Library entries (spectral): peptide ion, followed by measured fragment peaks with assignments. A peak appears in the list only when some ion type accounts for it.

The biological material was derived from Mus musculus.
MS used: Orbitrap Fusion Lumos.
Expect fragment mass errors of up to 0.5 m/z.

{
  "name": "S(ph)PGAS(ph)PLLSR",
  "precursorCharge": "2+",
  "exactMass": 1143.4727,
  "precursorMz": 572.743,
  "peakList": {"157.1": [221, "y1-H2O+"], "167.1": [270, "b2-H3PO4+"], "175.0": [642, "y1+"], "224.1": [1000, "b3-H3PO4+"], "262.1": [298, "y2+"], "295.1": [227, "b4-H3PO4+"], "375.3": [282, "y3+"], "488.5": [237, "y4+"], "585.5": [811, "y5+"], "586.4": [277, "y5+ iso1"], "654.5": [286, "y6-H3PO4+"], "725.5": [937, "y7-H3PO4+"], "726.5": [252, "y7-H3PO4+ iso1"], "782.5": [382, "y8-H3PO4+"]}
}
Match confidence: near certain